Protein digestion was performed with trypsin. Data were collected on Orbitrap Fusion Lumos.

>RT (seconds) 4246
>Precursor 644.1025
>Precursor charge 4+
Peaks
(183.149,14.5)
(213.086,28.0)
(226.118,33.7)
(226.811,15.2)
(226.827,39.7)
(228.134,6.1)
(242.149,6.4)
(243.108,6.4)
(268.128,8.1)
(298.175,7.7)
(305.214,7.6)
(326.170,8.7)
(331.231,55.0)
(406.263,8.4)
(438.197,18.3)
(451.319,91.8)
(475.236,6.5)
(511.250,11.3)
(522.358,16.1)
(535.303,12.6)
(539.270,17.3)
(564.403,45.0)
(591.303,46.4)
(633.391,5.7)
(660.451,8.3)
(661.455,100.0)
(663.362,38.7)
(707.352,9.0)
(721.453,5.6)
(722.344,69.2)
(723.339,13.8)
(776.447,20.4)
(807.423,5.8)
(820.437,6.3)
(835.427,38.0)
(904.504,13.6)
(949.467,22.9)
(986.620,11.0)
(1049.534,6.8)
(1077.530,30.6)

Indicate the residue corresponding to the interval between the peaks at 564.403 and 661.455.
Subtraction gives 97.052, which matches the residue mass of proline (P) (97.053).

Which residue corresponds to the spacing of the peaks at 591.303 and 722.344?
It works out to 131.041, which fits methionine (M) (residue mass 131.040).

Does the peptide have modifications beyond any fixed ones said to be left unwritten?
Yes, this peptide has a TMTpro tag on the N-terminus and a TMTpro tag on K18.

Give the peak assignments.
451.319 y1+ +K[TMTpro], 564.403 y2+ +L, 661.455 y3+ +P, 331.231 y3++, 986.620 y6+ +PDI, 591.303 b3+ +[TMTpro]-NGD, 722.344 b4+ +M, 835.427 b5+ +L, 949.467 b6+ +N, 1077.530 b7+ +Q, 1049.534 a7+, 213.086 internal-PD, 226.118 internal-QP, 228.134 internal-LN, 243.108 internal-NQ, 326.170 internal-PDI, 438.197 internal-PQPD, 511.250 internal-PSTPQ, 305.214 whole tag

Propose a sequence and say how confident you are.
1. [TMTpro]-NGDMLNQPSTPQPDIPLK[TMTpro] | very high, 99%
Likely co-fragmented peptide: [TMTpro]-TEQLQLDTAM[Oxidation]WDTAQAK[TMTpro], 4+, precursor 644.34. Ions: 522.358 y2+, 535.303 b2+, 663.362 b3+, 721.453 y4+, 776.447 b4+, 904.504 b5+